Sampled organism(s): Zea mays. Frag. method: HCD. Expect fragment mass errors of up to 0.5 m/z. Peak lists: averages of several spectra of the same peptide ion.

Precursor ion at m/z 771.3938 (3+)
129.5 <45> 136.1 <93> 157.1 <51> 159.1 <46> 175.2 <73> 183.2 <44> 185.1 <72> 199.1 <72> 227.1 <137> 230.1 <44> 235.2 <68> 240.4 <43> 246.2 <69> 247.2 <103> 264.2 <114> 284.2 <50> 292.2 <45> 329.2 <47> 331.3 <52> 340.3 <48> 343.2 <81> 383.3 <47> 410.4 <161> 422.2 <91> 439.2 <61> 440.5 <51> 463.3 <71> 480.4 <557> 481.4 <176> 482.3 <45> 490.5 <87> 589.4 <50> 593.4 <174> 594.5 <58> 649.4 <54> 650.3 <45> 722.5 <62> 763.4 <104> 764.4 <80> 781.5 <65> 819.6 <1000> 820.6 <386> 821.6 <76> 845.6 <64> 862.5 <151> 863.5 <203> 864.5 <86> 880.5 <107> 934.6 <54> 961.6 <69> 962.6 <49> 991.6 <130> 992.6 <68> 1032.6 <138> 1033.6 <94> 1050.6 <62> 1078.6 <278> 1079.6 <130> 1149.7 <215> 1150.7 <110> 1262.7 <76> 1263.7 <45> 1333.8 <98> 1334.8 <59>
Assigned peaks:
ion	m/z
y1 +R	175.2
y2 +A	246.2
y3 +H	383.3
y4 +P	480.4
y5 +I	593.4
y6 +E	722.5
y7 +P	819.6
y7++	410.4
y8 +D	934.6
y9 +G	991.6
y10 +S	1078.6
y11 +A	1149.7
y12 +L	1262.7
y13 +A	1333.8
b2 +QY	292.2
b3 +F	439.2
b6 +LDN	781.5
b7 +V	880.5
b8++ +V	490.5
b9 +A	1050.6
y4-NH3	463.3
b3-NH3	422.2
b5-H2O	649.4
b6-H2O	763.4
b7-H2O	862.5
b7-NH3	863.5
b8-H2O	961.6
b9-H2O	1032.6
a2	264.2
imm. Y	136.1
y4 M+1	481.4
y5 M+1	594.5
y7 M+1	820.6
b7-NH3 M+1	864.5
y9 M+1	992.6
y10 M+1	1079.6
y11 M+1	1150.7
y12 M+1	1263.7
y13 M+1	1334.8
Proposed sequence: QYFLDNVVALASGDPEIPHAR 99%
Mods: none
Monoisotopic mass: 2311.1597 Da
Bonds covered: 17 of 20
Residues whose order the peaks leave open: Q1-Y2, L4-N6